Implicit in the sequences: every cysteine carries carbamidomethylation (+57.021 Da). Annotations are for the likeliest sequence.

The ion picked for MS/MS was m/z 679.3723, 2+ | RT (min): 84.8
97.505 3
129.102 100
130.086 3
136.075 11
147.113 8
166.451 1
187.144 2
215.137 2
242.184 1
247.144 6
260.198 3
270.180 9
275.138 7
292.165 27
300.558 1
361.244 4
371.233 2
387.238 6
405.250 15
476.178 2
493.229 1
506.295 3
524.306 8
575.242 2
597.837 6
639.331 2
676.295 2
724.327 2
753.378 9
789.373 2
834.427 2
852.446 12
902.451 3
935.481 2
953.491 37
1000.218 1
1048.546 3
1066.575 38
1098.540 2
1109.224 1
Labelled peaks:
147.113: y1
260.198: y2
361.244: y3
524.306: y4
639.331: y5
753.378: y6
852.446: y7
953.491: y8
1066.575: y9
597.837: y10++
292.165: b2
405.250: b3
506.295: b4
834.427: b7
1098.540: b9
129.102: y1-H2O
130.086: y1-NH3
242.184: y2-H2O
935.481: y8-H2O
275.138: b2-NH3
387.238: b3-H2O
187.144: int IT-CO
215.137: int IT
493.229: int DYTI
136.075: Imm-Y
Best candidate: YKITVNDYTIK (0.99)
Modified residues: none | Error: +0.8 ppm | Intensity explained: 89% | Bonds covered: 10 of 10 | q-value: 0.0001 | Observed mass: 1356.730 Da | Residues whose order the peaks leave open: none

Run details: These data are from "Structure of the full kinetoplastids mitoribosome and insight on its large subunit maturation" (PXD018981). Species in the dataset: Leishmania tarentolae and Trypanosoma cruzi cruzi. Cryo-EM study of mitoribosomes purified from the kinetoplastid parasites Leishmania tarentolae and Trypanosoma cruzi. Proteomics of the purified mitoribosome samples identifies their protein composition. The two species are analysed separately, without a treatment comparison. The digestion used trypsin. MS instrument: Q Exactive.